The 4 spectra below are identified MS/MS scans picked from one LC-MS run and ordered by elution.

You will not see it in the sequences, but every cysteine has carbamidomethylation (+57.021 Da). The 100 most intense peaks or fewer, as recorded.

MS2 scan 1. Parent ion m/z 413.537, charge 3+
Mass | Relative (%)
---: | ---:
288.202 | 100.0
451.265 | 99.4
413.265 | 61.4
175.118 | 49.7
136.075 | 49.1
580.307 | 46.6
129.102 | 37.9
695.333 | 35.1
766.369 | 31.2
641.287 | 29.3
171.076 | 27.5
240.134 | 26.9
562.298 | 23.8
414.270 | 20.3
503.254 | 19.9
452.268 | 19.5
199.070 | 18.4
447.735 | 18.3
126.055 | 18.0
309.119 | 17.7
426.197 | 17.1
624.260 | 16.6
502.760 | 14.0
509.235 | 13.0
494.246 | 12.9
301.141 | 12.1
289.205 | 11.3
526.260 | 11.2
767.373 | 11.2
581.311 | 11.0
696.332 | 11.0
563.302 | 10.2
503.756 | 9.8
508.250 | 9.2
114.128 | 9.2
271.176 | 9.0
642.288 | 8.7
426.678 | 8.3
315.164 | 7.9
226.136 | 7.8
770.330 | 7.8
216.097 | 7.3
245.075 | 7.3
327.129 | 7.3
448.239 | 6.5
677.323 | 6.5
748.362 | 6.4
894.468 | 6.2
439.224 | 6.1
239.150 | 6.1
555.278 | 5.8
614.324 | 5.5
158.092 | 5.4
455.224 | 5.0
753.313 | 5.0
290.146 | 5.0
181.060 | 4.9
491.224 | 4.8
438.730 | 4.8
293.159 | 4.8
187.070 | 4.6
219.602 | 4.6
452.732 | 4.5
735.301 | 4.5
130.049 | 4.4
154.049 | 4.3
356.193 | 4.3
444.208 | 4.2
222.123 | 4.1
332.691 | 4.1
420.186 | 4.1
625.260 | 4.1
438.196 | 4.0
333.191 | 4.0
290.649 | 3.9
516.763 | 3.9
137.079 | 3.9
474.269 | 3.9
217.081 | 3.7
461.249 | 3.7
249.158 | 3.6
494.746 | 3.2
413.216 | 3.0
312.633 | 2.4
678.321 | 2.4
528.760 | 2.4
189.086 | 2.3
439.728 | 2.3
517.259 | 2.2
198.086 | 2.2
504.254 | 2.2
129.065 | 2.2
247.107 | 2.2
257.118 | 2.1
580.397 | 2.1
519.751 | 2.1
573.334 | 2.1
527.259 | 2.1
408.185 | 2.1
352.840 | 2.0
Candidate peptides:
#1 ESQKADEYLR - 99%
Modified residues: none | Protein match: Vacuolar protein sorting-associated protein 16 homolog (VPS16, Q9H269) | Measured neutral mass: 1237.589 Da
Annotation: 136.075 = imm. Y, 137.079 = imm. Y isotope, 158.092 = y1-NH3, 175.118 = y1, 187.070 = internal-AD, 189.086 = a2, 198.086 = internal-SQ-H2O, 199.070 = b2-H2O, 216.097 = internal-SQ, 217.081 = b2, 226.136 = y3++, 245.075 = internal-DE, 271.176 = y2-NH3, 288.202 = y2, 289.205 = y2 isotope, 315.164 = internal-KAD, 327.129 = b3-H2O, 438.730 = y7-H2O++, 439.224 = y7-NH3++, 439.728 = y7-NH3++ isotope, 444.208 = internal-KADE, 447.735 = y7++, 448.239 = y7++ isotope, 451.265 = y3, 452.268 = y3 isotope, 455.224 = b4-H2O, 502.760 = y8-H2O++, 503.254 = y8-NH3++, 503.756 = y8-NH3++ isotope, 504.254 = y8-NH3++ 2nd isotope, 526.260 = b5-H2O, 527.259 = b5-H2O isotope, 555.278 = y9++, 562.298 = y4-H2O, 563.302 = y4-H2O isotope, 580.307 = y4, 581.311 = y4 isotope, 641.287 = b6-H2O, 642.288 = b6-H2O isotope, 677.323 = y5-H2O, 678.321 = y5-H2O isotope, 695.333 = y5, 696.332 = y5 isotope, 748.362 = y6-H2O, 766.369 = y6, 767.373 = y6 isotope, 770.330 = b7-H2O, 894.468 = y7

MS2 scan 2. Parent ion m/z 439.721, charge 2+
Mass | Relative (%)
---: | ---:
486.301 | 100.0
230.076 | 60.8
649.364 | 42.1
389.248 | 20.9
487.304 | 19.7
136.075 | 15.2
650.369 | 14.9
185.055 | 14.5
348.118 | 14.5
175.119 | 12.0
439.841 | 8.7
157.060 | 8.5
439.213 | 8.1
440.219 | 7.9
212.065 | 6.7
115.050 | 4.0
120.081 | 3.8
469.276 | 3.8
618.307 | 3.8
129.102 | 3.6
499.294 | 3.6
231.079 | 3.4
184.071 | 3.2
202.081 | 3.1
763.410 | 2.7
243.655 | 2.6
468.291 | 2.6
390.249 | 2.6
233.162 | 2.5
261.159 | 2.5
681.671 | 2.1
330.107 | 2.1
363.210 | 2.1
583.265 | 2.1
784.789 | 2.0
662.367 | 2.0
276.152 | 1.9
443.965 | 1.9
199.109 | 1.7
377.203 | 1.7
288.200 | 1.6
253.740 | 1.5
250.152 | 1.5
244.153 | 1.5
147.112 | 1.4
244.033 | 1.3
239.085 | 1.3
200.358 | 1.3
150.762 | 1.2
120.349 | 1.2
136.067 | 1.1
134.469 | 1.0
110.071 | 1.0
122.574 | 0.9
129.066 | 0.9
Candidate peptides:
#1 N[Deamidated]NYPTIR - 85%
#2 NN[Deamidated]YPTIR - 15%
Modified residues: deamidation on N1 | Protein match: Vacuolar protein sorting-associated protein 33A (VPS33A, Q96AX1) | Measured neutral mass: 877.427 Da
Annotation under the best match: 136.075 = imm. Y, 175.119 = y1, 202.081 = a2, 212.065 = b2-H2O, 230.076 = b2, 231.079 = b2 isotope, 243.655 = y4++, 288.200 = y2, 389.248 = y3, 390.249 = y3 isotope, 468.291 = y4-H2O, 469.276 = y4-NH3, 486.301 = y4, 487.304 = y4 isotope, 649.364 = y5, 650.369 = y5 isotope, 763.410 = y6

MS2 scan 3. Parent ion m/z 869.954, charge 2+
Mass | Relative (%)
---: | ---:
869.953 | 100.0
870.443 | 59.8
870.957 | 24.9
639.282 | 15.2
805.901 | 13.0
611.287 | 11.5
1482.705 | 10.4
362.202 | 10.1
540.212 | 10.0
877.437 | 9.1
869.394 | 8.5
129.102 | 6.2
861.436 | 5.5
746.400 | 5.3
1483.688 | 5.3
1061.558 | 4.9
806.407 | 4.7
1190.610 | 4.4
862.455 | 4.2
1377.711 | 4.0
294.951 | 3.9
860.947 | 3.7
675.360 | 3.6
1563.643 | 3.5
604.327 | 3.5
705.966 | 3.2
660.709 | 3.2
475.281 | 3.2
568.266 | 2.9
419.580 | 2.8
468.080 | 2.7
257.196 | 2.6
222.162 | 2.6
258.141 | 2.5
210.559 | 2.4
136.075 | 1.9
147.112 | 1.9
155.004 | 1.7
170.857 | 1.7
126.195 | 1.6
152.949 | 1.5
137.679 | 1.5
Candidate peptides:
#1 KKYEEALMAAEISQK - 99%
Modified residues: none | Protein match: Vacuolar protein sorting-associated protein 41 homolog (VPS41, P49754) | Measured neutral mass: 1737.893 Da
Annotation: 129.102 = y1-H2O, 136.075 = imm. Y, 147.112 = y1, 257.196 = b2, 258.141 = y2-NH3, 362.202 = y3, 475.281 = y4, 604.327 = y5, 675.360 = y6, 746.400 = y7, 805.901 = y14++, 806.407 = y14++ isotope, 860.947 = precursor-H2O++, 861.436 = precursor-NH3++, 862.455 = b7, 869.953 = precursor++, 877.437 = y8, 1061.558 = y10, 1190.610 = y11, 1377.711 = b12, 1482.705 = y13

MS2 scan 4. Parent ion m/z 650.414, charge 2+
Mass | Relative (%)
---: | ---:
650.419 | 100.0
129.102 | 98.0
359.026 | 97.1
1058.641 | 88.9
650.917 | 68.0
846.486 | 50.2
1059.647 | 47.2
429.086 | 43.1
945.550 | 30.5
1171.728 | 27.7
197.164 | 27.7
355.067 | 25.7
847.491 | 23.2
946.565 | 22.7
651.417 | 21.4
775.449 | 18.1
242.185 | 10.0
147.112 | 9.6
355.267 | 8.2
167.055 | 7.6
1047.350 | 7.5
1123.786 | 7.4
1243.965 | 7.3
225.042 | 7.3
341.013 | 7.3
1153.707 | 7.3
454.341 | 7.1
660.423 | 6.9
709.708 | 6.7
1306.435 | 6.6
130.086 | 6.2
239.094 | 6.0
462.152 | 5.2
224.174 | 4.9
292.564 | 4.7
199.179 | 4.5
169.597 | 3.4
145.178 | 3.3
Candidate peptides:
#1 KILVADSLSLLK - 99%
Modified residues: none | Protein match: Vacuolar protein sorting-associated protein 41 homolog (VPS41, P49754) | Measured neutral mass: 1298.813 Da
Annotation: 129.102 = y1-H2O, 130.086 = y1-NH3, 147.112 = y1, 224.174 = b2-H2O, 242.185 = b2, 355.267 = b3, 454.341 = b4, 660.423 = y6, 775.449 = y7, 846.486 = y8, 847.491 = y8 isotope, 945.550 = y9, 1058.641 = y10, 1059.647 = y10 isotope, 1153.707 = b11, 1171.728 = y11

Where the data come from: Species sampled: Homo sapiens. Proteolytic enzyme: trypsin. How were the ions fragmented? By HCD.